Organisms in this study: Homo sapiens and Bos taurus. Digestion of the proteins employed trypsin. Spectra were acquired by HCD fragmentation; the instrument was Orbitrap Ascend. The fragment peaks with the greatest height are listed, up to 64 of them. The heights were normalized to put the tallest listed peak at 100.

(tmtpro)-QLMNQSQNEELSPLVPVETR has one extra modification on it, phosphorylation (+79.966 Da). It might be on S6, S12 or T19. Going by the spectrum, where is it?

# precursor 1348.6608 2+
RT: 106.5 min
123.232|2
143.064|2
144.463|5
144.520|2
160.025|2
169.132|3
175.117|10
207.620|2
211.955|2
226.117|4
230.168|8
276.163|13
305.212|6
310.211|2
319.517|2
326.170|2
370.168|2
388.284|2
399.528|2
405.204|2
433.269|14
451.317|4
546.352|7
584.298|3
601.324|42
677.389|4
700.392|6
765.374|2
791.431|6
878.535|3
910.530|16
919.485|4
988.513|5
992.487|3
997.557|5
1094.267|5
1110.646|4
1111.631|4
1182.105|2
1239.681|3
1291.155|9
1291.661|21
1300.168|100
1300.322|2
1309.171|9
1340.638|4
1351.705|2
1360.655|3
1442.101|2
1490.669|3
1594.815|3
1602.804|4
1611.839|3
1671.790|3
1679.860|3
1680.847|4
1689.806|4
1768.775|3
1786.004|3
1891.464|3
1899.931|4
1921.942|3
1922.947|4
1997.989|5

The ions y9 at 997.557, y10 at 1110.646 and y11 at 1239.681 fit S6 and not S12. Ion(s) y2 at 276.163, y5 at 601.324 and y8 at 910.530: match for S6, no match for T19. The site of modification is S6; the peptide is (tmtpro)-QLMNQS(ph)QNEELSPLVPVETR.

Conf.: secure
Assigned peaks: y1 175.117, y2 276.163, cleaved tag 305.212, int PLV 310.211, int PVE 326.170, y3 405.204, b1 433.269, b2 546.352, y5-NH3 584.298, y5 601.324, b3 677.389, y6 700.392, b4 791.431, y8 910.530, b5 919.485, b6-H3PO4 988.513, y9 997.557, y10 1110.646, y11 1239.681, y12-NH3 1351.705, b12-H2O 1768.775, y17-H3PO4 1921.942, y17-H3PO4 13C 1922.947